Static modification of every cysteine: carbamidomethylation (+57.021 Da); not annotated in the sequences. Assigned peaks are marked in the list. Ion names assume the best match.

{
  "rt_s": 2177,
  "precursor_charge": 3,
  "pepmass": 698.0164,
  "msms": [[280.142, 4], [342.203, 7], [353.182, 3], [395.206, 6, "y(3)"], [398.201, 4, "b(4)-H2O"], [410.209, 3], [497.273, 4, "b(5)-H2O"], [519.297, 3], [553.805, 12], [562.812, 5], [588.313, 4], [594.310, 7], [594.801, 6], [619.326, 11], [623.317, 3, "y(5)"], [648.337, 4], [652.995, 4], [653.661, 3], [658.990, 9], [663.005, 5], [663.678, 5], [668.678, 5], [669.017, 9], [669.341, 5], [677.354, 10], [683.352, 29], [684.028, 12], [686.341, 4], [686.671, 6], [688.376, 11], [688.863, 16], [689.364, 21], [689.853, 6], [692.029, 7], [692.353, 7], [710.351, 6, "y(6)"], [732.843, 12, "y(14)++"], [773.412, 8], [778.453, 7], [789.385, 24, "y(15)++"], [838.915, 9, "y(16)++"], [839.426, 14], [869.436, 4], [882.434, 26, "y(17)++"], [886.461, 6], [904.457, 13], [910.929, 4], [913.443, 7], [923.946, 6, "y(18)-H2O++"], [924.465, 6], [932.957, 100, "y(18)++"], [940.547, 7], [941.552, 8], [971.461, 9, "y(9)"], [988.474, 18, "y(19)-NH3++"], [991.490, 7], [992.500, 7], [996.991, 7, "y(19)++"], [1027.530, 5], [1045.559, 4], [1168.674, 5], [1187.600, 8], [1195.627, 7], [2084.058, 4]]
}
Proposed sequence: VQTSVLSALAEGGFSVEGYR, carrying a sodium ion in place of a proton (+21.982 Da) at an undetermined site (good)
From protein: Conserved domain protein (MXAN_3291, Q1D783)
Residues: 201-220
Species: Myxococcus xanthus
Observed mass: 2091.027 Da

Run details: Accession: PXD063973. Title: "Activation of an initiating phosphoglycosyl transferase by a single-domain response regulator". The material is from Myxococcus xanthus DK 1622. Recorded for this sample: strain: DK1622 background; material: cells. Digestion enzyme: trypsin. Instrument = Orbitrap Exploris 480; fragmentation = HCD.